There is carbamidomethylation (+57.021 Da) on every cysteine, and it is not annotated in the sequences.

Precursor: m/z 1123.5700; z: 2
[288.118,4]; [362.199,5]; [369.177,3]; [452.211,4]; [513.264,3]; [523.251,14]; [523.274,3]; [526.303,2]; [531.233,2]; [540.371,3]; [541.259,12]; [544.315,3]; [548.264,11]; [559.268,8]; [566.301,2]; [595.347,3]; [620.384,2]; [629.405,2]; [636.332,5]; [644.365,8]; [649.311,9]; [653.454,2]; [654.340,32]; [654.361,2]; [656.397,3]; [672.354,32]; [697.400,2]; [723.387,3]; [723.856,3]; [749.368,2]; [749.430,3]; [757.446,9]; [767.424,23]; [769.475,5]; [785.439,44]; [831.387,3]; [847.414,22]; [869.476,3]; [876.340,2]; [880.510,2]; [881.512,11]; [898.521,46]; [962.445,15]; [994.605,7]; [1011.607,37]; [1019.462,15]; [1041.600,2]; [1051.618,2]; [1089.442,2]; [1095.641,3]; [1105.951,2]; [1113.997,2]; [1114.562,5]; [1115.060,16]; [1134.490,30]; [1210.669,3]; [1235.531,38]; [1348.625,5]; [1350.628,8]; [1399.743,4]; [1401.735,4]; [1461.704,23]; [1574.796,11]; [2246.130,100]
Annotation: 288.118 -> b3, 362.199 -> y3, 531.233 -> y5-NH3, 541.259 -> b6-H2O, 548.264 -> y5, 559.268 -> b6, 649.311 -> y6, 654.340 -> b7-H2O, 672.354 -> b7, 757.446 -> a8, 767.424 -> b8-H2O, 785.439 -> b8, 847.414 -> y8, 880.510 -> b9-H2O, 898.521 -> b9, 962.445 -> y9, 1011.607 -> b10, 1019.462 -> y10, 1114.562 -> parent-H2O^2, 1115.060 -> parent-NH3^2, 1134.490 -> y11, 1235.531 -> y12, 1348.625 -> y13, 1399.743 -> b14, 1461.704 -> y14, 1574.796 -> y15, 2246.130 -> parent
Candidate: EGTASILILLTDGDPTTGETNK (very high)
PTMs: none | Chemical formula: C95H160N24O38 | Calculated monoisotopic mass: 2245.1325 Da | Mass error: -3.2 ppm | Share of listed intensity explained: 80% | Cleavages seen: 13 of 21 | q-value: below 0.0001 | Precursor neutral mass: 2245.125 Da | Residues the ladder does not order: E1-T3, A4-I6, P15-T16, G18-E19, T20-K22

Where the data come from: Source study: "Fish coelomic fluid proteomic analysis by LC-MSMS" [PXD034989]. The protease here was trypsin. Instrument: timsTOF Pro.